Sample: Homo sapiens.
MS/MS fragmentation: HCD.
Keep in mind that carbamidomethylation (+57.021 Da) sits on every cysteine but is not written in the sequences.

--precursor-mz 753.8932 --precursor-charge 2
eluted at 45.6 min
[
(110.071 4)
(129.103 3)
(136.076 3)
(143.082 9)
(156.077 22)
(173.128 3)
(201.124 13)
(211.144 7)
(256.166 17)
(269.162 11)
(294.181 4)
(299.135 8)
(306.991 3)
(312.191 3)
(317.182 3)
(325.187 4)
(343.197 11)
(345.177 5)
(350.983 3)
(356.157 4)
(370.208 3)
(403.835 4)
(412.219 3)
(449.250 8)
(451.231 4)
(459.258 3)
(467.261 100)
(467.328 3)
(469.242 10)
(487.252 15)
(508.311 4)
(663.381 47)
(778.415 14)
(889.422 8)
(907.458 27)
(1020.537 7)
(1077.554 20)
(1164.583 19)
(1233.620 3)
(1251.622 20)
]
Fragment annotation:
| m/z | ion |
|---|---|
| 156.077 | y1 +H |
| 269.162 | y2 +L |
| 370.208 | y3 +T |
| 467.261 | y4 +P |
| 663.381 | y6 +PV |
| 778.415 | y7 +D |
| 907.458 | y8 +E |
| 1020.537 | y9 +I |
| 1077.554 | y10 +G |
| 1164.583 | y11 +S |
| 1251.622 | y12 +S |
| 143.082 | b2 +AA |
| 256.166 | b3 +I |
| 343.197 | b4 +S |
| 487.252 | b6 +SG |
| 449.250 | y4-H2O |
| 1233.620 | y12-H2O |
| 325.187 | b4-H2O |
| 412.219 | b5-H2O |
| 469.242 | b6-H2O |
| 459.258 | a6 |
| 173.128 | internal IS-CO |
| 201.124 | internal IS |
| 294.181 | internal PVP |
| 312.191 | internal PTL |
| 345.177 | internal ISSG |
| 508.311 | internal PVPTL |
| 110.071 | imm(H) |
Best candidate: AAISSGIEDPVPTLH
Confidence: 0.99
Next best: none found
Chemical formula: C66H107N17O23; Explained intensity: 89%; Organism: Homo sapiens; Neutral mass: 1505.772 Da; Order not shown by the fragments: P10-V11